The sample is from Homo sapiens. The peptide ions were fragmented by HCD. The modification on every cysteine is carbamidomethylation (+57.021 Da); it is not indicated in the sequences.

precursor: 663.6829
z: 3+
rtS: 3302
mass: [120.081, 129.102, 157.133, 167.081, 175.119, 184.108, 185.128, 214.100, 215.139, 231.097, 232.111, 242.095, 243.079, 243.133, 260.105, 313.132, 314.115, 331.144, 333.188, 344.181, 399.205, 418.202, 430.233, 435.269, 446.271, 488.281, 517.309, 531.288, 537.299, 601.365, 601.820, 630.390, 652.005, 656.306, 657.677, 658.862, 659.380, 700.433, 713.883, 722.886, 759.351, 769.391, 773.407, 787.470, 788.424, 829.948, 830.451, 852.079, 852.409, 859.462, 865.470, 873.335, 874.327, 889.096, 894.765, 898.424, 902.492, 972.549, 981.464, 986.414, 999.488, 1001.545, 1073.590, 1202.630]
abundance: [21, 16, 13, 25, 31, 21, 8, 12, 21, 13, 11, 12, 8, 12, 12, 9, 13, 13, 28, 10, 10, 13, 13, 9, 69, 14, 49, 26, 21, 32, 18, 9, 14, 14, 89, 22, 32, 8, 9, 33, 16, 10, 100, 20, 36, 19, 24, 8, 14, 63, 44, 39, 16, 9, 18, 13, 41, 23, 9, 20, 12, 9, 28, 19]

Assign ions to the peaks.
{"y1+": 175.119, "y3+": 418.202, "y4+": 531.288, "y5+": 659.380, "y6+": 788.424, "y7+": 859.462, "y7++": 430.233, "y8+": 972.549, "y9+": 1073.590, "y9++": 537.299, "y10+": 1202.630, "y10++": 601.820, "y12++": 722.886, "y13++": 773.407, "y14++": 829.948, "y15++": 865.470, "b2+": 260.105, "b3+": 331.144, "y12-H2O++": 713.883, "b2-H2O+": 242.095, "b2-NH3+": 243.079, "b3-H2O+": 313.132, "b3-NH3+": 314.115, "b6-H2O+": 656.306, "b7-H2O+": 769.391, "b8-H2O+": 898.424, "b9-H2O+": 999.488, "a2+": 232.111, "parent-H2O+++": 657.677, "int(AL-CO)": 157.133, "int(AL)": 185.128, "int(LT)": 215.139, "int(TE)": 231.097, "int(EL)": 243.133, "int(LTE)": 344.181, "y14++ M+1": 830.451}

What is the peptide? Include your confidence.
QMALTELETLAEKLNER
Match confidence: 0.99
Not ruled out: none in contention

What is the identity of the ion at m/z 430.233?
m/z 430.233, ion y7++, the last 7 residues (AEKLNER), charge 2+.